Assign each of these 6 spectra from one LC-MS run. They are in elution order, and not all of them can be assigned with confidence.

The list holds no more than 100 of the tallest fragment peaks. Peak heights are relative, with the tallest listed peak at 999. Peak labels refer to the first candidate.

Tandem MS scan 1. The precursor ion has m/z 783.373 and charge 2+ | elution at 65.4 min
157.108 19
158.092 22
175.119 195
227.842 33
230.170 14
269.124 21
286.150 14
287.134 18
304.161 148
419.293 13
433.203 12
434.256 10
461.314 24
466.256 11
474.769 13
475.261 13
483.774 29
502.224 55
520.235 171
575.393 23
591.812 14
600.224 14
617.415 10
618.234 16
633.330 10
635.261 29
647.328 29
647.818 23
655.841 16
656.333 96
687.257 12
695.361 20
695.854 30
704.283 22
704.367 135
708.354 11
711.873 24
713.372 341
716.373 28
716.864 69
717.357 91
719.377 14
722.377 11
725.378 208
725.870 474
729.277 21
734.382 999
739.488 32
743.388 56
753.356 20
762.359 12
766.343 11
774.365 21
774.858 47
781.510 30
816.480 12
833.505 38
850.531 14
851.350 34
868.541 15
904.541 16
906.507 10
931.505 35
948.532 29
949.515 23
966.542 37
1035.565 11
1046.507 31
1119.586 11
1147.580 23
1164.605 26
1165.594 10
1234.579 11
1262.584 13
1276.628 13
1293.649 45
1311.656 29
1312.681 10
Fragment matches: y1 = 175.119; y2 = 304.161; y3 = 433.203; y4 = 520.235; y5 = 635.261; b1 = 461.314; b2 = 617.415; b5 = 1046.507; b7 = 1262.584; y1-18 = 157.108; y1-17 = 158.092; y2-18 = 286.150; y2-17 = 287.134; y4-18 = 502.224; y5-17 = 618.234; y6-98 = 704.283; y7-98 = 851.350; b4-98 = 833.505; b5-98 = 948.532; b5-98^2 = 474.769; b6-98 = 1035.565; b7-98 = 1164.605; b8-98 = 1293.649; b8-98^2 = 647.328; p-98^2 = 734.382; p-18^2 = 774.365; p-17^2 = 774.858
Best hit: [+304.2071]-RRFS[+79.9663]DSEER (prob. 0.98)
PTMs: a TMTpro tag on the N-terminus and phosphorylation on S4
Formula: C55[13C]7H102N19[15N]2O24P
Backbone bonds with an ion: 7 of 8
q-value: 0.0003
Organism: Homo sapiens

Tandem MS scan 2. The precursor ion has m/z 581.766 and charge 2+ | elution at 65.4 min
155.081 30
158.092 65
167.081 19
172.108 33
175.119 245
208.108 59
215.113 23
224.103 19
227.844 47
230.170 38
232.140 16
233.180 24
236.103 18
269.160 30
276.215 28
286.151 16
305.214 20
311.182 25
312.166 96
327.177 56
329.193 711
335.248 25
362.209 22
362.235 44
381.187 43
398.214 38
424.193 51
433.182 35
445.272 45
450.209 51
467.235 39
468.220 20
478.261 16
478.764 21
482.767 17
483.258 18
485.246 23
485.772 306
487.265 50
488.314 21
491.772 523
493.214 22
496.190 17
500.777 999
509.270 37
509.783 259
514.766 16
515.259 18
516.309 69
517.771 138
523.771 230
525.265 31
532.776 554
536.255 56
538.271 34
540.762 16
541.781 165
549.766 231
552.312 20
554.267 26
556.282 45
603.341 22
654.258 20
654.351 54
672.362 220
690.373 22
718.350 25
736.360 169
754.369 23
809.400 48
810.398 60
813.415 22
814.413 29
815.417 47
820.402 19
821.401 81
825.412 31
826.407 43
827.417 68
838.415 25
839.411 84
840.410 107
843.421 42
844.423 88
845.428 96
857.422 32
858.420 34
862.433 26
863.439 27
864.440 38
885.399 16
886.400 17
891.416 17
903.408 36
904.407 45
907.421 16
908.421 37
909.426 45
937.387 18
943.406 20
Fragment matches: y1 = 175.119; y2 = 232.140; y3 = 329.193; y4 = 496.190; y6 = 654.258; b1 = 362.235; b2 = 509.270; y1-17 = 158.092; y2-17 = 215.113; y3-18 = 311.182; y3-17 = 312.166; y4-98 = 398.214; y5-98 = 485.246; y6-98 = 556.282; b2-64 = 445.272; b3-64 = 516.309; b4-64 = 603.341; b5-98 = 736.360; a3 = 552.312; p-98^2 = 532.776; p-64^2 = 549.766; whole tag = 305.214
Best hit: [+304.2071]-GM[+15.9949]ASS[+79.9663]PGR (prob. 0.98)
PTMs: a TMTpro tag on the N-terminus, oxidation on M2 and phosphorylation on S5
Formula: C37[13C]7H77N12[15N]2O18PS
Backbone bonds with an ion: 6 of 7
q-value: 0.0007
Organism: Homo sapiens

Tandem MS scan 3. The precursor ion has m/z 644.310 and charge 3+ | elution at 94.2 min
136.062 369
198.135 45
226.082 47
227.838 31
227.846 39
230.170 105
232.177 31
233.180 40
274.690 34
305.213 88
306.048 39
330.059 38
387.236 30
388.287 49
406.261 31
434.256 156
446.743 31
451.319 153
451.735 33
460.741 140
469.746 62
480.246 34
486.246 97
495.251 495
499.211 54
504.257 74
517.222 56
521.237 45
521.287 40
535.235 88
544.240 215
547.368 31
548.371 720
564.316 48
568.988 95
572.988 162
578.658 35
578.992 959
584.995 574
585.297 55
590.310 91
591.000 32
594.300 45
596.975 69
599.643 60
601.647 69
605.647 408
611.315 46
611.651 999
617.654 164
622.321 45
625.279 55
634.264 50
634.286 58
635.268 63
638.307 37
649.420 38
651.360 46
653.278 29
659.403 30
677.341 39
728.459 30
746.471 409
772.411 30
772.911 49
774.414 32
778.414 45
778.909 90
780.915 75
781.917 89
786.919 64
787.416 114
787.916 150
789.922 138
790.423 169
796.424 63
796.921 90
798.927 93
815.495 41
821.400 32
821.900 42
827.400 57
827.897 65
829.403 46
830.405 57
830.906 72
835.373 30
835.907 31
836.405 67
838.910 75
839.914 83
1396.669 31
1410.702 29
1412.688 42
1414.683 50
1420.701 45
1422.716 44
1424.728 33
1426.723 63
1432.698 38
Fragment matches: y1 = 451.319; y2 = 548.371; y2^2 = 274.690; y3 = 649.420; y4 = 746.471; y8^2 = 622.321; b1 = 434.256; b2 = 521.287; y4-18 = 728.459; y5-98 = 815.495; b3-98 = 590.310; b4-98 = 677.341; b6-98^2 = 460.741; b7-98^2 = 544.240; a1 = 406.261; p-98^3 = 611.651; p-18^3 = 638.307; whole tag = 305.213
Best hit: [+304.2071]-ESS[+79.9663]SSRS[+79.9663]PTPK[+304.2071] (prob. 0.85)
PTMs: a TMTpro tag on the N-terminus, phosphorylation on S3, phosphorylation on S7 and a TMTpro tag on K11
Formula: C62[13C]14H131N17[15N]4O32P2
Backbone bonds with an ion: 7 of 10
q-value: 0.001
Organism: Homo sapiens

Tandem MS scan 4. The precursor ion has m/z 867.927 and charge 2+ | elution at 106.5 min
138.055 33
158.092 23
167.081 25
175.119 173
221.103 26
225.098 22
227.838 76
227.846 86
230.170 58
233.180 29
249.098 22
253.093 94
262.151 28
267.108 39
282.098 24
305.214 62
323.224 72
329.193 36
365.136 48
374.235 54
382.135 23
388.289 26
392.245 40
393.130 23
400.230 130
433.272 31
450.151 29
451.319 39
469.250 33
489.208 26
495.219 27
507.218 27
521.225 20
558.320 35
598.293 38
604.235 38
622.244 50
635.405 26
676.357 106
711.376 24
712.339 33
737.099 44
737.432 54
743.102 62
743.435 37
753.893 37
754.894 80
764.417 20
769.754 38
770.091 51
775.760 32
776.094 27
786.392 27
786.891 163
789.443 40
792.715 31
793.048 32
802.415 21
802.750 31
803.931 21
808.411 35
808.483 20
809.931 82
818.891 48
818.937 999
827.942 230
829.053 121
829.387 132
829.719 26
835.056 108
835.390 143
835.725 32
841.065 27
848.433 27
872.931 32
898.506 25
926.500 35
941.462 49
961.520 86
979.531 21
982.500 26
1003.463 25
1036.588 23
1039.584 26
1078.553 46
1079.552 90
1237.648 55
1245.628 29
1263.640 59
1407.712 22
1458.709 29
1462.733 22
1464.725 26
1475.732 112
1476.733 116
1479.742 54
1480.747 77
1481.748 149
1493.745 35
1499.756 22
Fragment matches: y1 = 175.119; y3 = 400.230; b1 = 433.272; b3 = 676.357; b4 = 789.443; b5 = 926.500; b6 = 1039.584; y1-17 = 158.092; y4-98 = 469.250; y5-98 = 598.293; y6-98 = 711.376; y7-98 = 848.433; y8-98 = 961.520; b8-98 = 1237.648; a5 = 898.506; p-98^2 = 818.937; whole tag = 305.214
Best hit: [+304.2071]-QQDLHLES[+79.9663]PQR (prob. 0.99)
PTMs: a TMTpro tag on the N-terminus and phosphorylation on S8
Formula: C64[13C]7H117N20[15N]2O26P
Backbone bonds with an ion: 7 of 10
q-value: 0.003
Organism: Homo sapiens

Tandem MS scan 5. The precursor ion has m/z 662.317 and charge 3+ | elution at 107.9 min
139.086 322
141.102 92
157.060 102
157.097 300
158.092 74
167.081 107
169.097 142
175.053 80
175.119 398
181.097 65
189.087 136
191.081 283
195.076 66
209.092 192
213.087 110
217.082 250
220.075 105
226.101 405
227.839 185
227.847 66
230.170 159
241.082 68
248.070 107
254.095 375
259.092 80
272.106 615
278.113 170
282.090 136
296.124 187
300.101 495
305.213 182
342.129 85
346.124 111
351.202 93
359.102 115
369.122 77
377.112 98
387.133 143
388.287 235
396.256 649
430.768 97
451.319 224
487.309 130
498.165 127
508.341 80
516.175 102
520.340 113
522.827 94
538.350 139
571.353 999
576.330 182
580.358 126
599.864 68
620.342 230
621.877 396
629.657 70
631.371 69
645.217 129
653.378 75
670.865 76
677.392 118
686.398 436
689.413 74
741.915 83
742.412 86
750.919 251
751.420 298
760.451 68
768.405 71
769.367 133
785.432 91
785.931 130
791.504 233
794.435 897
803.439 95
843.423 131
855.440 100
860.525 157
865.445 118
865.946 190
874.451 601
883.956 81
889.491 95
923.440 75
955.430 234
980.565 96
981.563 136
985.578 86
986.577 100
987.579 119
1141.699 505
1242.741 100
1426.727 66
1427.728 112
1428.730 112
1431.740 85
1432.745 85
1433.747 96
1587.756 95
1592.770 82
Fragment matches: y1 = 175.119; y4 = 791.504; y4^2 = 396.256; y8^2 = 620.342; y9^2 = 670.865; y12^2 = 843.423; y13^2 = 923.440; b2 = 300.101; b3 = 387.133; b4 = 516.175; b5 = 645.217; y1-17 = 158.092; y5-98 = 860.525; y5-98^2 = 430.768; y6-98^2 = 487.309; y7-98^2 = 522.827; y8-98 = 1141.699; y8-98^2 = 571.353; y9-98 = 1242.741; y9-98^2 = 621.877; y10-98^2 = 686.398; y11-98^2 = 750.919; y12-98^2 = 794.435; y13-98^2 = 874.451; b2-18 = 282.090; b3-18 = 369.122; b4-18 = 498.165; a2 = 272.106; p-98^3 = 629.657; PA-28 internal = 141.102; PA internal = 169.097; SE-28 internal = 189.087; SE internal = 217.082; C[+57.0215]S-28 internal = 220.075; EE-18 internal = 241.082; C[+57.0215]S internal = 248.070; EE internal = 259.092; SEE internal = 346.124; C[+57.0215]SE-18 internal = 359.102; C[+57.0215]SE internal = 377.112; SK[+304.2071] internal = 520.340; whole tag = 305.213; y11-98^2 isotope = 751.420
Best hit: [+42.0106]-PC[+57.0215]SEETPAIS[+79.9663]PSK[+304.2071]R (prob. 0.99)
PTMs: acetylation on the N-terminus, carbamidomethylation on C2, phosphorylation on S10 and a TMTpro tag on K13
Formula: C74[13C]7H135N20[15N]2O31PS
Backbone bonds with an ion: 8 of 13
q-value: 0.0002
Organism: Homo sapiens

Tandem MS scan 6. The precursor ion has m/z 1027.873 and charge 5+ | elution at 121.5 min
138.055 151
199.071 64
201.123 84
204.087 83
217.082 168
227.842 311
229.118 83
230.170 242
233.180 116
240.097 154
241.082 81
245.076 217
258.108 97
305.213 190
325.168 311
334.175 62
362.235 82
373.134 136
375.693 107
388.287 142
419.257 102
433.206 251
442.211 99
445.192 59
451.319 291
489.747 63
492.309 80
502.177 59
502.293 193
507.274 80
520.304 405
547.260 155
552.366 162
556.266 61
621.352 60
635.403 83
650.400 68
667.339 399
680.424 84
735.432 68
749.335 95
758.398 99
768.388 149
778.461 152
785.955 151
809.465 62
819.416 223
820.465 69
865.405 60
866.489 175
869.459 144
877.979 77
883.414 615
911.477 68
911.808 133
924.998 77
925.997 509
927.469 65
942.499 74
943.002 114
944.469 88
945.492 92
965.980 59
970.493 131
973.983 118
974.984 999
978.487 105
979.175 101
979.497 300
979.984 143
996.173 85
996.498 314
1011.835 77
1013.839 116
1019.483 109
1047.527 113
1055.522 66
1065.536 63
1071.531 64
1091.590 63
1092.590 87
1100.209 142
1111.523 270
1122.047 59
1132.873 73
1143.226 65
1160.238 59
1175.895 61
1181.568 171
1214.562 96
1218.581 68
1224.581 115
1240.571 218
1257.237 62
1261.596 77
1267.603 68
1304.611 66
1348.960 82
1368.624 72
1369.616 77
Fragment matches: y1 = 451.319; y2 = 552.366; y3 = 680.424; y4 = 809.465; y5 = 866.489; y8^2 = 735.432; y9^2 = 785.955; y10^2 = 869.459; b1 = 362.235; b2 = 419.257; b3 = 520.304; b4 = 667.339; b5 = 768.388; b6 = 883.414; b7 = 996.498; b8 = 1111.523; b9 = 1240.571; b10 = 1368.624; y10-98^2 = 820.465; b3-18 = 502.293; b6-64 = 819.416; b6-18 = 865.405; b7-18 = 978.487; b8-64 = 1047.527; a3 = 492.309; DEQ internal = 373.134; TDLD internal = 445.192; DEQE internal = 502.177; whole tag = 305.213; b10 isotope = 1369.616
Best hit: [+304.2071]-GGTM[+15.9949]TDLDEQEDESM[+15.9949]ETTGK[+304.2071]DEDENS[+79.9663]TGNK[+304.2071]GEQTK[+304.2071] (prob. 0.70); else [+304.2071]-GGTM[+15.9949]TDLDEQEDES[+79.9663]M[+15.9949]ETTGK[+304.2071]DEDENSTGNK[+304.2071]GEQTK[+304.2071] (prob. 0.10); else [+304.2071]-GGTM[+15.9949]TDLDEQEDESM[+15.9949]ETTGK[+304.2071]DEDENST[+79.9663]GNK[+304.2071]GEQTK[+304.2071] (prob. 0.05)
Organism: Homo sapiens

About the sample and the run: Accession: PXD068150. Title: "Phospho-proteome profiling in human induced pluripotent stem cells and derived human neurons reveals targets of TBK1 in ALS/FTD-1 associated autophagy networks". The sample comes from Homo sapiens. Sample conditions: method: TMTpro 18-plex, Orbitrap HCD MS2. Enzyme used for proteolysis: trypsin. Precursors were fragmented using HCD.